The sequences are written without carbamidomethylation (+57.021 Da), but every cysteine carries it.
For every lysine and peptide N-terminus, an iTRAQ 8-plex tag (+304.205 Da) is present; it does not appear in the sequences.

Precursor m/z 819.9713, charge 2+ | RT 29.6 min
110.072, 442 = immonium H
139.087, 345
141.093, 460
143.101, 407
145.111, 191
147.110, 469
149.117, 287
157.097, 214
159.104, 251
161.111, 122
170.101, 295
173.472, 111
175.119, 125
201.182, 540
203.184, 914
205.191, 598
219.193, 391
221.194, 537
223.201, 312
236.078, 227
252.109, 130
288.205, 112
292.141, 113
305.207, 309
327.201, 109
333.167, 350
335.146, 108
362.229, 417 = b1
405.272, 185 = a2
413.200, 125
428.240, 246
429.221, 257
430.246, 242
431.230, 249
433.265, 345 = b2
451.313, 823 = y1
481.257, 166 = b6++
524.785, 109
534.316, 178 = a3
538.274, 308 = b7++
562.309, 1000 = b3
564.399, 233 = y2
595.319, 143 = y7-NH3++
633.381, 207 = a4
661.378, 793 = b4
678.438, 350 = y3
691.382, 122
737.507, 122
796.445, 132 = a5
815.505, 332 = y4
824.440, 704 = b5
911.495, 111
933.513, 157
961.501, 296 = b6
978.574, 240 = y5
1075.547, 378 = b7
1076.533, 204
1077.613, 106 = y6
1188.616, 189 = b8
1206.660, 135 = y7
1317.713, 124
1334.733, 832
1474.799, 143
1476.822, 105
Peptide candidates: {"GAEVYHNLK": "99%"}
Molecular formula: C60[13C]14H119N19[15N]2O20 | Monoisotopic mass: 1637.9351 Da | Precursor error: -4.3 ppm | Share of listed intensity explained: 42% | Cleavages seen: 8 of 8 | Protein match: phosphopyruvate hydratase (ENO1, A0A0B8RSY9) | Position in protein: 185-193 | Taxon: Sus scrofa | Observed mass: 1637.928 Da | Specificity: one end was not made by the enzyme

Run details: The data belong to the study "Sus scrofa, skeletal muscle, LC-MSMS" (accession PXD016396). Species: Sus scrofa domesticus. The sample: run type: fraction series; strain: Duroc x Landrace x Large White crossbred; material: longissimus dorsi skeletal muscle; multiplexed diets: control (1.31% lysine), lysine deficiency (0.83% lysine), lysine rescue, pooled reference; fraction: 12. Peptides were produced with trypsin as the protease. MS2 spectra: HCD, acquired on Orbitrap Fusion.